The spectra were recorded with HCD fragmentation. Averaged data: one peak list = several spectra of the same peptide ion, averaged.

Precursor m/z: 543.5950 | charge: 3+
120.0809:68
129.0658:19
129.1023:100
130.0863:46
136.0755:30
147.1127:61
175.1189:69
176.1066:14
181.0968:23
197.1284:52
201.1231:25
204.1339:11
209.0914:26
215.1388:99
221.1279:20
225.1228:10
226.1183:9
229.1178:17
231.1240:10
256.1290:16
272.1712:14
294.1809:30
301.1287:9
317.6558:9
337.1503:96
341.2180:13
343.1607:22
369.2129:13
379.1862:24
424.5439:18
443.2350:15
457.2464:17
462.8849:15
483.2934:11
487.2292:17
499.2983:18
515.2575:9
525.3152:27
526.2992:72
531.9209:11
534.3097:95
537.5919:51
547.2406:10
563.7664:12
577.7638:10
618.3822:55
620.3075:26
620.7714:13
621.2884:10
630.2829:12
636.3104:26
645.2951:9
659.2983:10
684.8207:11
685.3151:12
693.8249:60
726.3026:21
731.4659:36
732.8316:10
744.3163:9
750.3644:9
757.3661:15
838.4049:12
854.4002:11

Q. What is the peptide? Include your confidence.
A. EIN[+0.9840]DRDKHYYFK
Confidence: 0.99

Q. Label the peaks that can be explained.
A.
129.1023	y1-H2O+
215.1388	a2+
120.0809	F immonium
147.1127	y1+
693.8249	y10++
537.5919	prec-H2O+++
130.0863	y1-NH3+
136.0755	Y immonium
294.1809	y2+
620.3075	y4+
636.3104	y9++
201.1231	internal-IN[+0.9840]-CO
379.1862	y5++
726.3026	b6-H2O+
424.5439	y9+++
457.2464	y3+
229.1178	internal-IN[+0.9840]
443.2350	y6++
757.3661	y5+
462.8849	y10+++
685.3151	y10-NH3++
854.4002	b7-H2O+
684.8207	y10-H2O++
732.8316	b11-H2O++
577.7638	b9-H2O++
659.2983	b10-H2O++
225.1228	b2-H2O+
515.2575	internal-DRDK
744.3163	b6+
750.3644	y11++
301.1287	internal-HY